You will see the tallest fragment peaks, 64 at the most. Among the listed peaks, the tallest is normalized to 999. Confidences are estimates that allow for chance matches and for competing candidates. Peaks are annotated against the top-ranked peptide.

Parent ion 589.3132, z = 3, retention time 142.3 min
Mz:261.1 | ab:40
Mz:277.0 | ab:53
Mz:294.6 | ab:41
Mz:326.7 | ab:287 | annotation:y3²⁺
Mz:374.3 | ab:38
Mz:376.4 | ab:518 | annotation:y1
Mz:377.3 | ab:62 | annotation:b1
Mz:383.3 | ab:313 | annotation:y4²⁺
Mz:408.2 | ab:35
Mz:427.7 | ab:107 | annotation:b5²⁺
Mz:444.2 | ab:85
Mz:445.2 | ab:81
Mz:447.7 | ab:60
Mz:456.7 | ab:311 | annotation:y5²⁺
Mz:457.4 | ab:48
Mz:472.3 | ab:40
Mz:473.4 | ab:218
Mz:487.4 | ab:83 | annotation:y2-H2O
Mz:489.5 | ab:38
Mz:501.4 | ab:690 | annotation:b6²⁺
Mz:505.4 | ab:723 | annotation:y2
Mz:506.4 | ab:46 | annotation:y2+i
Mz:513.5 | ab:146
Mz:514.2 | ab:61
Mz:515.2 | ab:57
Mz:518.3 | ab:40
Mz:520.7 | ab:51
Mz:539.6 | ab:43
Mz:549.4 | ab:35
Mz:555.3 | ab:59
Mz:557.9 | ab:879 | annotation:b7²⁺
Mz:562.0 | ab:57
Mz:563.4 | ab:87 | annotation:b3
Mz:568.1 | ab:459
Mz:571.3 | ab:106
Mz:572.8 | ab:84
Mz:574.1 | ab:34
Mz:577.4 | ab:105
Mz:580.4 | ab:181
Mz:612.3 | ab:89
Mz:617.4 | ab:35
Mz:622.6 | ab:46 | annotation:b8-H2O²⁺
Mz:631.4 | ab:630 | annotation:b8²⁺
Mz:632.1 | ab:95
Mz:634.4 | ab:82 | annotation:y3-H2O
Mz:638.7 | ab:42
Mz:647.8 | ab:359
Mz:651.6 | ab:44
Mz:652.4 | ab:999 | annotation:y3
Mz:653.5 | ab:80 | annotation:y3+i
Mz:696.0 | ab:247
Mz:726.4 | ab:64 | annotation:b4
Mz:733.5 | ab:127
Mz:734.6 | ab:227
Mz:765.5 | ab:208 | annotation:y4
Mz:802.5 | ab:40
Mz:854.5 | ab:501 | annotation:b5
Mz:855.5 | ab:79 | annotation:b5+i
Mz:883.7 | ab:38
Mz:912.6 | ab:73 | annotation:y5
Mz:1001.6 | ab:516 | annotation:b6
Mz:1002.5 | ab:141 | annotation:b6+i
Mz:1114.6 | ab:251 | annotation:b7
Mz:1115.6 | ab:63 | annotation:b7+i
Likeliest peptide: (+229.16)-FGEYQFLM(+15.99)EK(+229.16)
How sure: firm
Could also be: n/a
Monoisotopic mass: 1764.9162 Da
Mass error: +0.9 ppm
Explained intensity: 68%
Bond coverage: 8 of 9
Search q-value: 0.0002
Protein: TRAF-interacting protein with FHA domain-containing protein A (TIFA, Q96CG3)
Protein positions: 119-128
Order taken from the database: G2-E3

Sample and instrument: Species of origin: Homo sapiens. The sample: run type: fraction series; strain: Jurkat; material: cells; health: T-cell acute lymphoblastic leukemia cell line; time: 4 hours; tmt channels: vehicle (DMSO) x3, ALV1 1 µM, ALV2 1 µM; fraction: 23. Digested with trypsin. Instrument: Orbitrap Fusion Lumos (fragmentation by CID). Fragments were measured at unit resolution, so match them within 0.5 m/z.